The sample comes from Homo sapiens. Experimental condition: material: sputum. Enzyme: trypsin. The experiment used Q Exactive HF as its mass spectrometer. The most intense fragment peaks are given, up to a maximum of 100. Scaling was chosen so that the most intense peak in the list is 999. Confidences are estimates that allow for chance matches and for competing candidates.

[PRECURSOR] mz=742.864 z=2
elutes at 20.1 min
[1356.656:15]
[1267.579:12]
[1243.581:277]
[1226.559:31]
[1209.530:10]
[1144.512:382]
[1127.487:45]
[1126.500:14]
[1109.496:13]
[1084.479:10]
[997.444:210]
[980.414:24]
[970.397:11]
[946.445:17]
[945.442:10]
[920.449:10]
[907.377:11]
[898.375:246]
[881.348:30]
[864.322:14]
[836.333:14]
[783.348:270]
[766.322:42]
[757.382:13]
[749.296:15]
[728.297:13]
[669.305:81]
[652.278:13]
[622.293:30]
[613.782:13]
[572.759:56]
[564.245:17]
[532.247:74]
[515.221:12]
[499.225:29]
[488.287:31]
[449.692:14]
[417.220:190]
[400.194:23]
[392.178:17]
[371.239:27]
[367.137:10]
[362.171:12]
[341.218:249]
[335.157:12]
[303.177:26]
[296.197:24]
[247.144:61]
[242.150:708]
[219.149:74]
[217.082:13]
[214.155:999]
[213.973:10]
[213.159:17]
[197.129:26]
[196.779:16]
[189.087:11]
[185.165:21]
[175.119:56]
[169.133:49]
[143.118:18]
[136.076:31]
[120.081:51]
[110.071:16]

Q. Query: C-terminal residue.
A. R, arginine.

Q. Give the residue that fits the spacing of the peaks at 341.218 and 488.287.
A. The match is phenylalanine (F): gap 147.069, residue mass 147.068.

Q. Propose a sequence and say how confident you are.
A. (cam)-ALVFVDNHDNQR (prob. 0.90)

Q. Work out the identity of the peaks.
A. 214.155: a2 | 242.150: b2 | 1144.512: y9 | 1243.581: y10 | 783.348: y6 | 341.218: b3 | 898.375: y7 | 997.444: y8 | 417.220: y3 | 669.305: y5 | 532.247: y4 | 219.149: int(VF-CO) | 247.144: int(VF) | 175.119: y1 | 572.759: y9++ | 120.081: imm. F | 1127.487: y9-NH3 | 766.322: y6-NH3 | 1226.559: y10-NH3 | 488.287: b4 | 881.348: y7-NH3 | 622.293: y10++ | 499.225: y8++ | 303.177: y2 | 980.414: y8-NH3 | 400.194: y3-NH3 | 185.165: int(LV-CO) | 392.178: y6++ | 564.245: y9-NH3++ | 213.159: int(LV) | 110.071: imm. H | 1356.656: y11 | 1126.500: y9-H2O | 449.692: y7++ | 652.278: y5-NH3 | 613.782: y10-NH3++ | 362.171: int(FVD) | 515.221: y4-NH3 | 367.137: int(DNH)

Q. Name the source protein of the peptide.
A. Pancreatic alpha-amylase (AMY2A, P04746), residues 307 to 318; the same sequence is also encoded elsewhere (other genes: 2).

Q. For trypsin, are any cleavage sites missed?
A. It has none.